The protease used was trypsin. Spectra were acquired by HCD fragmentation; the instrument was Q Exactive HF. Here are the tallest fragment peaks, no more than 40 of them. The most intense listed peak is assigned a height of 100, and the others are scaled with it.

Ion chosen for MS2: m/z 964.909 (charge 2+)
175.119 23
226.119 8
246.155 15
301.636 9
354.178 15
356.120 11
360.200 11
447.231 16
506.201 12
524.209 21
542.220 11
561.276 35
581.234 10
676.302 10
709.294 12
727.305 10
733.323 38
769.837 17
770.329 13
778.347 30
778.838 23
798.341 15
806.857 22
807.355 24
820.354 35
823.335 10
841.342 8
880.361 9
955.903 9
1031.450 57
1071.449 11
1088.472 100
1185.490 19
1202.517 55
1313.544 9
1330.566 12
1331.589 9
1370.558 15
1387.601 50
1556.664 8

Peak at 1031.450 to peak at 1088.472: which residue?
Difference 57.022, in line with glycine (G) (residue mass 57.021).

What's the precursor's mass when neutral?
It comes to 1927.803 Da, via (m/z − 1.00728) × 2.

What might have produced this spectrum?
DGGSGPAGQNGPNSGDNSNAR
Probability: 99%
Alternative assignments: none

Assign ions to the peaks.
{"175.119": "y1", "226.119": "GPA internal", "246.155": "y2", "354.178": "PAGQ internal", "356.120": "b5-H2O", "360.200": "y3", "447.231": "y4", "524.209": "b7-H2O", "542.220": "b7", "561.276": "y5", "581.234": "b8-H2O", "676.302": "y6", "709.294": "b9-H2O", "727.305": "b9", "733.323": "y7", "769.837": "y16-NH3++", "778.347": "y16++", "798.341": "y17-NH3++", "806.857": "y17++", "807.355": "y17++ 13C", "820.354": "y8", "823.335": "b10-H2O", "841.342": "b10", "880.361": "b11-H2O", "955.903": "parent-H2O++", "1031.450": "y10", "1071.449": "y11-NH3", "1088.472": "y11", "1185.490": "y12-NH3", "1202.517": "y12", "1313.544": "y13-NH3", "1330.566": "y13", "1370.558": "y14-NH3", "1387.601": "y14"}

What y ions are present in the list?
y1, y2, y3, y4, y5, y6, y7, y8, y10, y11, y12, y13, y14, y16 and y17.

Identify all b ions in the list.
b7, b9 and b10.

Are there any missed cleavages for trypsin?
None were missed.